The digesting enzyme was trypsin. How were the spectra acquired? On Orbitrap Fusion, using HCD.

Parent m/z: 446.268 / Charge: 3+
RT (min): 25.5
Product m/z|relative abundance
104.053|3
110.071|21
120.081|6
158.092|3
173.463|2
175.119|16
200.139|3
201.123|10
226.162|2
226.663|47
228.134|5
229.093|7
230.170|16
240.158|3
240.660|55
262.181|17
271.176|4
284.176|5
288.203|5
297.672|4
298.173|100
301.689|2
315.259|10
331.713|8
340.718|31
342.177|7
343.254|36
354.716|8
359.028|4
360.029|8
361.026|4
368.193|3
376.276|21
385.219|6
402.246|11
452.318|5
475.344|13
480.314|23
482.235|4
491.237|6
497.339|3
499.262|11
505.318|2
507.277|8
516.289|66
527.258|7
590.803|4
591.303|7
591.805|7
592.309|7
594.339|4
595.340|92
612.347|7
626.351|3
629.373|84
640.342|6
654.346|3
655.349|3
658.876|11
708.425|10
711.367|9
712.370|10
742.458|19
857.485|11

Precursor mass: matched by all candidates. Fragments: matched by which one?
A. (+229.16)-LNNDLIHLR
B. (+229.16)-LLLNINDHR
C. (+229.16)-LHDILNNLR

C ((+229.16)-LHDILNNLR). b and y ions with a match: 3 for A, 2 for B and 14 for C.

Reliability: 99%
Ions assigned: [(110.071, "imm(H)"), (158.092, "y1-NH3"), (175.119, "y1"), (200.139, "LN-CO internal"), (228.134, "LN internal"), (229.093, "NN internal"), (230.170, "intact tag"), (240.660, "b2++"), (271.176, "y2-NH3"), (288.203, "y2"), (298.173, "b3++"), (315.259, "a1"), (342.177, "LNN internal"), (343.254, "b1"), (354.716, "b4++"), (385.219, "y3-NH3"), (402.246, "y3"), (452.318, "a2"), (480.314, "b2"), (499.262, "y4-NH3"), (516.289, "y4"), (595.340, "b3"), (612.347, "y5-NH3"), (629.373, "y5"), (708.425, "b4"), (742.458, "y6"), (857.485, "y7")]